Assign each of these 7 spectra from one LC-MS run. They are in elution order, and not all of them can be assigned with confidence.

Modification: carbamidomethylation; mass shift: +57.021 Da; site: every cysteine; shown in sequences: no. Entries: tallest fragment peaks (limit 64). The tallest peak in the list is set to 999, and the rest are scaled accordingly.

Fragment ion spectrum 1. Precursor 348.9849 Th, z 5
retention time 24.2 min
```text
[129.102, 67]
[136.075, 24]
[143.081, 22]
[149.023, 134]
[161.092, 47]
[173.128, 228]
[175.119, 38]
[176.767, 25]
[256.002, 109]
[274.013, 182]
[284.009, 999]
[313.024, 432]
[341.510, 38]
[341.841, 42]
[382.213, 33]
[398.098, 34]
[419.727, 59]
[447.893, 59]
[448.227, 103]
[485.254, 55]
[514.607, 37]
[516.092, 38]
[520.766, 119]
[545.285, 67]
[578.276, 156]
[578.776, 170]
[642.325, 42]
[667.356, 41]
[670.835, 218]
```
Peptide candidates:
* VTSLGKDW[Oxidation]HRPCLR	0.75
Peak labels: 173.13 -> a2; 175.12 -> y1; 419.73 -> y6(2+); 485.25 -> y11(3+); 520.77 -> b9(2+); 545.29 -> y4; 578.28 -> y8(2+); 578.78 -> y8(2+) isotope; 642.33 -> y9(2+); 670.84 -> y10(2+)

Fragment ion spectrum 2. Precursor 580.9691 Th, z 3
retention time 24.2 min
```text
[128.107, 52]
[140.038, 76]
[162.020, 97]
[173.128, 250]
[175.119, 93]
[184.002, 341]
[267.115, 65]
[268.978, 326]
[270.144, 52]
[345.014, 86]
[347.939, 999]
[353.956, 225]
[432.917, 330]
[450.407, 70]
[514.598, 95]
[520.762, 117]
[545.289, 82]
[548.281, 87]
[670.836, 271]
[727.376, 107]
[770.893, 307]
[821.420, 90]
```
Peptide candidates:
* VTSLGKDW[Oxidation]HRPCLR	0.65
Peak labels: 173.13 -> a2; 175.12 -> y1; 270.14 -> b3-18; 520.76 -> b9(2+); 545.29 -> y4; 670.84 -> y10(2+); 727.38 -> y11(2+); 770.89 -> y12(2+); 821.42 -> y13(2+)

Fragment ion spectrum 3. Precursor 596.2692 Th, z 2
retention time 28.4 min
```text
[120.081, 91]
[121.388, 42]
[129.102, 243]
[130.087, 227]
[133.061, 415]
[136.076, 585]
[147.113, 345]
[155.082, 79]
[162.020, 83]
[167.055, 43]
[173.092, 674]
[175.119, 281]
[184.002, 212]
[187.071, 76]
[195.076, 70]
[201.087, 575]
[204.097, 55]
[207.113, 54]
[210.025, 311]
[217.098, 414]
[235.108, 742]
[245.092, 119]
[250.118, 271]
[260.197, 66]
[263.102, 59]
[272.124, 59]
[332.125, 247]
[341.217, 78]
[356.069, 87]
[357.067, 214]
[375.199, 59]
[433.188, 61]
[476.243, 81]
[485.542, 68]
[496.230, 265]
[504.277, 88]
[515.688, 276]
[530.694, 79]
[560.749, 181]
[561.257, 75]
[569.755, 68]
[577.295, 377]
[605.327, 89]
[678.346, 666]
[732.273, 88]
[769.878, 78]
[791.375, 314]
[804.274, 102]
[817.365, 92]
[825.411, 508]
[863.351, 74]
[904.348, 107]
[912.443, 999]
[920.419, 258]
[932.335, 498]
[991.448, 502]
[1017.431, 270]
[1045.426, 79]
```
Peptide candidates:
* AEAESMYQIK and a sodium ion in place of a proton (+21.982 Da), position not fixed by the fragments	0.90
Source protein: Keratin, type II cytoskeletal 8 (KRT8, P05787)
Peak labels: 129.10 -> y1-18; 130.09 -> y1-17; 136.08 -> Y immonium; 147.11 -> y1; 173.09 -> a2; 201.09 -> b2; 260.20 -> y2; 272.12 -> b3; 496.23 -> y8(2+); 560.75 -> y9(2+); 804.27 -> b7; 904.35 -> a8; 920.42 -> y7; 932.34 -> b8; 991.45 -> y8; 1017.43 -> a9; 1045.43 -> b9

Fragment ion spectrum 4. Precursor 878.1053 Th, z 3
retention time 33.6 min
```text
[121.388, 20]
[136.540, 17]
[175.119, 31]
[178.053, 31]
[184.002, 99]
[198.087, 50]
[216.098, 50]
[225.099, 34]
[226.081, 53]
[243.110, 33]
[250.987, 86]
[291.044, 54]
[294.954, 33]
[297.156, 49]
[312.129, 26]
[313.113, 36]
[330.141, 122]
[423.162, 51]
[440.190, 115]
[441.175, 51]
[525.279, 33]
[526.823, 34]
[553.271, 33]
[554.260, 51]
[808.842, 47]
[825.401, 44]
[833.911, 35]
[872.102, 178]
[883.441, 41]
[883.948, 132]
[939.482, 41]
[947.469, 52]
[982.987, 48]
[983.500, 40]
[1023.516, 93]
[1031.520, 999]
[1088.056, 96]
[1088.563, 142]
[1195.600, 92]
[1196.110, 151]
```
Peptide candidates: no peptide assigned

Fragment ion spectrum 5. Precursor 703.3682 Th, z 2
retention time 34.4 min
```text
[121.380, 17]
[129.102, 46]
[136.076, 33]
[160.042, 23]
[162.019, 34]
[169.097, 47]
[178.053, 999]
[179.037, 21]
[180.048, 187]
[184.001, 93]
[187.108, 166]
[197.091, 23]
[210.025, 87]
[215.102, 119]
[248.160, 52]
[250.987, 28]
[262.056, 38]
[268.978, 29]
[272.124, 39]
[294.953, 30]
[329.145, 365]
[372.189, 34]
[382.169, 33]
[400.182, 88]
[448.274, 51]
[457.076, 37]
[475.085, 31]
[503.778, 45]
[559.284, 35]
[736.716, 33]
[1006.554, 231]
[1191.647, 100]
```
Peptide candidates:
* [Delta:H(2)C(2)]-STGGAPTFNVTVTK	0.40
Peak labels: 129.10 -> y1-18; 169.10 -> int. AP; 187.11 -> a2; 197.09 -> b2-18; 215.10 -> b2; 248.16 -> y2; 272.12 -> b3; 329.15 -> b4; 372.19 -> a5; 382.17 -> b5-18; 400.18 -> b5; 448.27 -> y4; 503.78 -> y9(2+); 559.28 -> int. PTFNV; 1006.55 -> y9

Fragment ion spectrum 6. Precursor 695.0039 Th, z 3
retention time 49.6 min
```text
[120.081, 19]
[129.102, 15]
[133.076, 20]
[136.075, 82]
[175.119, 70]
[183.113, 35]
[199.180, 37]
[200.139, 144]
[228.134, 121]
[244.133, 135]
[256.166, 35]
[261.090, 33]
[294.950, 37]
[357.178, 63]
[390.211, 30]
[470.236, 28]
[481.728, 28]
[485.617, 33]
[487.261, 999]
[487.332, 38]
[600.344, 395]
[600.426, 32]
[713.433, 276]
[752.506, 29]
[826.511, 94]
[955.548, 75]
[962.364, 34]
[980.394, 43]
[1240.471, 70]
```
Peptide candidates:
* NLEYDDETM[Oxidation]ELILPSGAR selected as M+1	0.90
Share of listed intensity explained: 85%; Bonds covered: 10 of 17; Source protein: Cytoplasmic 60S subunit biogenesis factor ZNF622 (ZNF622, Q969S3)
Peak labels: 136.08 -> Y immonium; 175.12 -> y1; 200.14 -> a2; 228.13 -> b2; 244.13 -> y5(2+); 357.18 -> b3; 390.21 -> y4; 470.24 -> y5-17; 487.26 -> y5; 600.34 -> y6; 713.43 -> y7; 826.51 -> y8; 955.55 -> y9; 962.36 -> b8-18; 980.39 -> b8

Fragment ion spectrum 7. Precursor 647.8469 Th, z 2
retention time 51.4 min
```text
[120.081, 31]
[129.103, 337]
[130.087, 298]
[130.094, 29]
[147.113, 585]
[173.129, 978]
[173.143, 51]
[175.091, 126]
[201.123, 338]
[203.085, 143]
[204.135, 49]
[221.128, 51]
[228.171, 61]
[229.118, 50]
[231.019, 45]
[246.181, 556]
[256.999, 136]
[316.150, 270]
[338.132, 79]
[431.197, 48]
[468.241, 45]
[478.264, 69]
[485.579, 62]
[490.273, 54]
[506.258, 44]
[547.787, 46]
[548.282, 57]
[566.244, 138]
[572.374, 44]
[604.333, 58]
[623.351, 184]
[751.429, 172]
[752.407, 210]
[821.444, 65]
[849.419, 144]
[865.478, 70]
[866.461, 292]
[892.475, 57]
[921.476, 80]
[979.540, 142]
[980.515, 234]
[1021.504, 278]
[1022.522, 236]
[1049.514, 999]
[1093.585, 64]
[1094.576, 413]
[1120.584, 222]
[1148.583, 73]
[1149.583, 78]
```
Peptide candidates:
* SLDLDGIIAEVK plus a sodium ion in place of a proton (+21.982 Da), site not determined	0.90
Source protein: Keratin, type II cytoskeletal 7 (KRT7, P08729)
Peak labels: 129.10 -> y1-18; 130.09 -> y1-17; 147.11 -> y1; 173.13 -> a2; 201.12 -> b2; 228.17 -> y2-18; 229.12 -> int. LD; 246.18 -> y2; 316.15 -> b3; 468.24 -> y4; 490.27 -> y9(2+); 547.79 -> y10(2+); 604.33 -> y11(2+); 751.43 -> y7; 849.42 -> y8-17; 866.46 -> y8; 979.54 -> y9; 1049.51 -> b10; 1094.58 -> y10; 1120.58 -> a11; 1148.58 -> b11; 1149.58 -> b11 isotope

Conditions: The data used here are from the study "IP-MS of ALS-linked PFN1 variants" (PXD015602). Organism of origin: Homo sapiens. Protein digestion was performed with trypsin. Instrument: Q Exactive, HCD.